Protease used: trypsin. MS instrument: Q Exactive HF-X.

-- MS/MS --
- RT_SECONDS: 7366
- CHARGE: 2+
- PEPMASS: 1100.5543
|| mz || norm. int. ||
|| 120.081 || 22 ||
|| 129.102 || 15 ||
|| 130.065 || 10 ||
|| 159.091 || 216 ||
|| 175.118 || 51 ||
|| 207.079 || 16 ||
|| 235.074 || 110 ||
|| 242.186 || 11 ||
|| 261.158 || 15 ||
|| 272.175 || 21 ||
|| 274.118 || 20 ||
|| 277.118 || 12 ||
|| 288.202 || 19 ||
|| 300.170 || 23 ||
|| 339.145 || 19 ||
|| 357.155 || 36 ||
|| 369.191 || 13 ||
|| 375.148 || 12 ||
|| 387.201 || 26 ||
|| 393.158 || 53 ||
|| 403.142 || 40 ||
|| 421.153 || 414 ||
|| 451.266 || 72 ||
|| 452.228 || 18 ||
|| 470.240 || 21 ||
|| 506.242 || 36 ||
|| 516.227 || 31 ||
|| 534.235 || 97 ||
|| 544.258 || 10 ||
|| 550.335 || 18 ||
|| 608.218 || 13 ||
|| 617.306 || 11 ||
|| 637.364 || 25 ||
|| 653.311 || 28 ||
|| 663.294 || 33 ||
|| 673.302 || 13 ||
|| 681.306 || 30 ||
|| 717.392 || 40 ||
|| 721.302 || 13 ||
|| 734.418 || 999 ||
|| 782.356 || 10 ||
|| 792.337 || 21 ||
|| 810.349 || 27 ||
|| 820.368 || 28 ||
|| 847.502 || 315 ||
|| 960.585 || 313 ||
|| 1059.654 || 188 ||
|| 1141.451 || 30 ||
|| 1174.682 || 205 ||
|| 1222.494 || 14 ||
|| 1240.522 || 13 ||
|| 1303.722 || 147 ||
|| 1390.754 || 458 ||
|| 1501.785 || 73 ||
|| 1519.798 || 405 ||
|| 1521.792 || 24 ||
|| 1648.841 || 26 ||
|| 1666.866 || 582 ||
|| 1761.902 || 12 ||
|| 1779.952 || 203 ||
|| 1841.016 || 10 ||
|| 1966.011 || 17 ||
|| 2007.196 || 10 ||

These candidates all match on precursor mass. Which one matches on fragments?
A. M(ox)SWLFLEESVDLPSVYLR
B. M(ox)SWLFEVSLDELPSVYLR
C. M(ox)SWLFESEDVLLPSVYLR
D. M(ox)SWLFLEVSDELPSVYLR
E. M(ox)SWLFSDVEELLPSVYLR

It's C: M(ox)SWLFESEDVLLPSVYLR.

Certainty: 0.99
Peak assignments: {"y1": 175.118, "y2": 288.202, "y3": 451.266, "y4": 550.335, "y5": 637.364, "y6": 734.418, "y7": 847.502, "y8": 960.585, "y9": 1059.654, "y10": 1174.682, "y11": 1303.722, "y12": 1390.754, "y13": 1519.798, "y14": 1666.866, "y15": 1779.952, "b2": 235.074, "b3": 421.153, "b4": 534.235, "b5": 681.306, "b6": 810.349, "b9": 1141.451, "b10": 1240.522, "y6-NH3": 717.392, "y13-H2O": 1501.785, "y14-H2O": 1648.841, "b3-CH4SO": 357.155, "b3-H2O": 403.142, "b4-CH4SO": 470.240, "b4-H2O": 516.227, "b5-CH4SO": 617.306, "b5-H2O": 663.294, "b6-H2O": 792.337, "a2": 207.079, "a3": 393.158, "a4": 506.242, "a5": 653.311, "a6": 782.356, "int LF": 261.158, "int WL-CO": 272.175, "int SW": 274.118, "int FE": 277.118, "int WL": 300.170, "int SWL-H2O": 369.191, "int SWL": 387.201, "immonium F": 120.081, "immonium W": 159.091}